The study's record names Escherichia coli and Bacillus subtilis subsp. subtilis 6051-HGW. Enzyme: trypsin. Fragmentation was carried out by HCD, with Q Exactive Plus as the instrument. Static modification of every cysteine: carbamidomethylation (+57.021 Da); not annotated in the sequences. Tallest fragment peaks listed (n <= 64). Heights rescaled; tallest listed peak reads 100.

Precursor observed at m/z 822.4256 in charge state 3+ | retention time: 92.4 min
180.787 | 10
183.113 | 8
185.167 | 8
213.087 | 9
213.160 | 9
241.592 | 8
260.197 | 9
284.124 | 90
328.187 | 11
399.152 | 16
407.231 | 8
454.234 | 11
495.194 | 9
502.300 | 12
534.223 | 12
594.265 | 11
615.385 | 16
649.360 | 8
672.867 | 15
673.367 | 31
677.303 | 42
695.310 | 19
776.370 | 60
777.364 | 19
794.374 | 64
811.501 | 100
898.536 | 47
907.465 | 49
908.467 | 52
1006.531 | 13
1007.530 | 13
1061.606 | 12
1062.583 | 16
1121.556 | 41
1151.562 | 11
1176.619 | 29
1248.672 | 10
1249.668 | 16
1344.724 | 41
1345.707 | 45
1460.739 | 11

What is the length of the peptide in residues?
Residues: 22.

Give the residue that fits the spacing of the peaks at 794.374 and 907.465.
Gap: 113.091 | Match: leucine or isoleucine (L/I) | Residue mass: 113.084

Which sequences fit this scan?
{"NHQDVTVIVDPADYSPVLNQIK": "very high"}

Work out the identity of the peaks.
y7 811.50 | int. DPA 284.12 | b7 794.37 | b7-H2O 776.37 | b8 M+1 908.47 | b8 907.47 | y8 898.54 | b6-H2O 677.30 | y12 1344.72 | b10 1121.56 | y10 1176.62 | b6 695.31 | b7-NH3 777.36 | int. DPAD 399.15 | y5 615.39 | y12++ 672.87 | b9 M+1 1007.53 | b9 1006.53 | y9 1061.61 | int. PADYS 534.22 | y4 502.30 | b5 594.27 | b21-NH3++ 1151.56 | b8++ 454.23 | int. IVD 328.19 | b4 495.19 | int. DP 213.09 | int. VI 213.16 | y2 260.20 | int. VI-CO 185.17